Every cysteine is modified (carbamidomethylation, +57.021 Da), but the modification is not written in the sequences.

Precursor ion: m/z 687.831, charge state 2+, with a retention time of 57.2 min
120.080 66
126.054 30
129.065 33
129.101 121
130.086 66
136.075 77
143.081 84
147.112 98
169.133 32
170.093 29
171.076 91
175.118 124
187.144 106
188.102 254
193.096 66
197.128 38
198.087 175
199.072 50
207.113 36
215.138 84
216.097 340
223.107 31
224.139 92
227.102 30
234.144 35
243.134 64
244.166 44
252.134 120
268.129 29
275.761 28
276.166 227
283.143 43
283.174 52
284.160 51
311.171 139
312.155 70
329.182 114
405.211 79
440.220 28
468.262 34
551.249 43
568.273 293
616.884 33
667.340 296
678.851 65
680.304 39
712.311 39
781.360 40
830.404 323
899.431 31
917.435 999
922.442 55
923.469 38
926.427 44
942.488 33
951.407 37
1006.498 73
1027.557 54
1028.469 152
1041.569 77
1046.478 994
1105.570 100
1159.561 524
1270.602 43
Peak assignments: y1 at 175.118 | y2 at 276.166 | y3 at 405.211 | y4 at 568.273 | y5 at 667.340 | y6 at 830.404 | y7 at 917.435 | y8 at 1046.478 | y9 at 1159.561 | b2 at 216.097 | b3 at 329.182 | y4-NH3 at 551.249 | y7-H2O at 899.431 | y8-H2O at 1028.469 | b2-H2O at 198.087 | b2-NH3 at 199.072 | b3-H2O at 311.171 | b3-NH3 at 312.155 | a2 at 188.102 | int(TL-CO) at 187.144 | int(TL-H2O) at 197.128 | int(TL) at 215.138 | int(LE) at 243.134 | immonium Y at 136.075
Potential peptides: {"NTLESYVYETR": "99%"}
Modified residues: none
Chemical formula: C60H91N15O22
Calculated mass: 1373.6463 Da
Matched intensity: 72%
From protein: Heat shock 70 kDa protein 16 (KIW84_054973, A0A9D4WX15)
Position in protein: 596-606
Measured neutral mass: 1373.647 Da

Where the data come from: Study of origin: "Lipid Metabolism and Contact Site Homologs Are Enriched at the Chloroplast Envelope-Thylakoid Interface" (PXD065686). The specimen is from Lathyrus oleraceus. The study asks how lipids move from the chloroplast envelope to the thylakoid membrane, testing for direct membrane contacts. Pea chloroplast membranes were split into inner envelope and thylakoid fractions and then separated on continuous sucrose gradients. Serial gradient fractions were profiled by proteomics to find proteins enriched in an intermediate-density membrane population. Sample conditions: material: chloroplast membrane fraction; extract: sucrose gradient membrane fraction, in-gel tryptic digest. Enzyme used for proteolysis: trypsin. Measurements were performed with Orbitrap Eclipse as the instrument.